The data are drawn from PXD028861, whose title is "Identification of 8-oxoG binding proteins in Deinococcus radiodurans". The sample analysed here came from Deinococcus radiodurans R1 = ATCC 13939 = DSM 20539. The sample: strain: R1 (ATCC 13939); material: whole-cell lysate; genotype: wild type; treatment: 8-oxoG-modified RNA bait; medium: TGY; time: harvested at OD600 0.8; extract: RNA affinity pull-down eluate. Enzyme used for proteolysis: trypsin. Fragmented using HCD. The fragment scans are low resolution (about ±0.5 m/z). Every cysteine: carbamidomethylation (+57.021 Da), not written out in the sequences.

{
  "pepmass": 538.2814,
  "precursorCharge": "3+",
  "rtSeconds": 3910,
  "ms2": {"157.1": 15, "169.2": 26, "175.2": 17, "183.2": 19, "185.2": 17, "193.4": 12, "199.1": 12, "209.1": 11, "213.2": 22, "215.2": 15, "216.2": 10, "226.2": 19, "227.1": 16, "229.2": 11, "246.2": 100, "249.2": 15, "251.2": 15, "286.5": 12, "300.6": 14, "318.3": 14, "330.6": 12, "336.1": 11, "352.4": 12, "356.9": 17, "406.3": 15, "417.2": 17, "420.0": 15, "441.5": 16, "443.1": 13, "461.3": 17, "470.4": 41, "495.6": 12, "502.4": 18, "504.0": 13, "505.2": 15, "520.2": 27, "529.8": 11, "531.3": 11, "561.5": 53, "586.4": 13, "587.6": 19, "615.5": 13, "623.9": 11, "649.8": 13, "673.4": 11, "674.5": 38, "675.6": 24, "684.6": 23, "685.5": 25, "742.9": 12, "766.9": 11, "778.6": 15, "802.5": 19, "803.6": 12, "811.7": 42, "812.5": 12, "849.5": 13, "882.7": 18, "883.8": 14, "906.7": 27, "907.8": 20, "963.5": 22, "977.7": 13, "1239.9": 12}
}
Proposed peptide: KDATDTVAHLLSDAR, 99%
Modifications: none
Chemical formula: C67H113N21O25
Calculated monoisotopic mass: 1611.8216 Da
Matched intensity: 43%
Bonds covered: 10 of 14
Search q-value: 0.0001
Species: Deinococcus radiodurans
Precursor neutral mass: 1611.822 Da
Stretches of unproven order: T4-D5, T6-V7, L11-D13
Peak identities:
ion	m/z
y1-H2O	157.1
y1	175.2
b2-H2O	226.2
y2-NH3	229.2
y2	246.2
y7(2+)	406.3
b9-H2O(2+)	461.3
b9(2+)	470.4
b5	531.3
y5	561.5
y12(2+)	649.8
y6	674.5
b13(2+)	684.6
y13(2+)	685.5
y14(2+)	742.9
b8	802.5
b8 13C	803.6
y7	811.7
y7 13C	812.5
y8	882.7